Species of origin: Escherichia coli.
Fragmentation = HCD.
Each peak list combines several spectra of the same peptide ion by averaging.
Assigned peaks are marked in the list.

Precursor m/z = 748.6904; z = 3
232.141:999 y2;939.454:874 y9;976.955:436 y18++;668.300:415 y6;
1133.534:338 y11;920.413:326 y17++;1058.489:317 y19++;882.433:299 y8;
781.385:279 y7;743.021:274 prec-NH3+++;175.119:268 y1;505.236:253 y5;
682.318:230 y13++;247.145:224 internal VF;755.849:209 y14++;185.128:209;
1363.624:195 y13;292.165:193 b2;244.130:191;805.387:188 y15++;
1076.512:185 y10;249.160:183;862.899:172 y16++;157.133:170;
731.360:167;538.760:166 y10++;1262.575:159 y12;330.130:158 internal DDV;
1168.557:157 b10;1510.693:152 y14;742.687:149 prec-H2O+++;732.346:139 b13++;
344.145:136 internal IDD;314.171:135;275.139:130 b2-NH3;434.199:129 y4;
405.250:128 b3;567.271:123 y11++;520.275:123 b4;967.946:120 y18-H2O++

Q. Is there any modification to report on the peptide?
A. None.

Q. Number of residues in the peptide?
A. Peptide length = 20 residues.

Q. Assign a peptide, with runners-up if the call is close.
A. KYIDDVFTEGHGTLYASDGR
Confidence: almost certain
Also possible: none close

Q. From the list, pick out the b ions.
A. b2, b3, b4, b10 and b13.

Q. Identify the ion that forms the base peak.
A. Peak m/z 232.141 -> y2: the last 2 residues (GR), charge 1+.

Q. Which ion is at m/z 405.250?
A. The peak at m/z 405.250 comes from b3, that is, the first 3 residues (KYI), charge 1+.